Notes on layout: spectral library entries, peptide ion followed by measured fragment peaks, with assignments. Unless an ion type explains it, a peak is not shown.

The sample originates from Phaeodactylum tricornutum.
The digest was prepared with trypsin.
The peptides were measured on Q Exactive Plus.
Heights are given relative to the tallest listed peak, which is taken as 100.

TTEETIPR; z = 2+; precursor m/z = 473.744
70.066;53 imm(P), 74.060;45 a1, 84.045;48 imm(E-H2O), 86.097;100 imm(L/I), 102.055;35 imm(E), 112.086;4 imm(R-NH3),
158.091;6 y1-NH3, 175.107;58 a2, 185.091;31 b2-H2O, 186.092;3 b2-H2O+i, 197.128;4 internal-TI-H2O, 203.101;38 b2,
213.084;4 internal-TE-H2O, 215.139;3 internal-TI, 231.096;16 internal-TE, 255.143;32 y2-NH3, 259.090;5 internal-EE, 272.170;59 y2,
314.134;8 b3-H2O, 342.127;5 internal-TEE-H2O, 360.139;5 internal-TEE, 385.251;5 y3, 464.741;3 precursor-H2O²⁺, 486.301;47 y4,
615.341;48 y5, 726.369;10 y6-H2O, 744.383;74 y6
How sure: 99%

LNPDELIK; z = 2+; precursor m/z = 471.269
70.066;22 imm(P), 84.045;3 imm(E-H2O), 84.081;10 imm(K-NH3), 86.097;100 imm(L/I), 87.056;2 imm(N), 88.039;2 imm(D),
102.055;3 imm(E), 129.102;14 y1-H2O, 130.086;6 y1-NH3, 147.112;13 y1, 199.180;10 internal-LI-CO, 200.139;6 a2,
211.107;11 b2-NH3, 213.086;5 internal-PD, 227.174;2 internal-LI, 228.133;10 b2, 260.196;6 y2, 342.128;13 internal-PDE,
357.704;8 y6²⁺, 358.160;2 internal-DEL, 373.278;2 y3, 455.212;17 internal-PDEL, 502.321;4 y4, 568.297;3 internal-PDELI,
617.348;4 y5, 714.400;18 y6
How sure: 99%

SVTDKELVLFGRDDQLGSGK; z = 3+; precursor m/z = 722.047
159.112;100 a2, 171.112;6 internal-LG, 173.127;6 internal-VT-CO, 186.122;16 y2-H2O, 187.107;34 b2, 201.122;8 internal-VT,
204.133;18 y2, 215.137;11 internal-EL-CO, 217.081;6 internal-TD, 240.132;10 internal-KE-H2O, 243.133;7 internal-EL, 244.128;10 internal-DK,
258.144;6 internal-KE, 288.153;8 b3, 291.164;11 y3, 348.186;20 y4, 474.217;8 internal-TDKE, 590.294;6 y11²⁺,
646.830;8 y12²⁺, 660.009;6 y18³⁺, 696.366;16 y13²⁺, 704.347;8 y7, 752.907;17 y14²⁺, 817.426;25 y15²⁺,
881.474;10 y16²⁺, 938.991;8 y17²⁺, 989.510;21 y18²⁺, 1032.506;9 y10, 1179.571;11 y11, 1292.652;15 y12,
1391.708;8 y13
How sure: 99%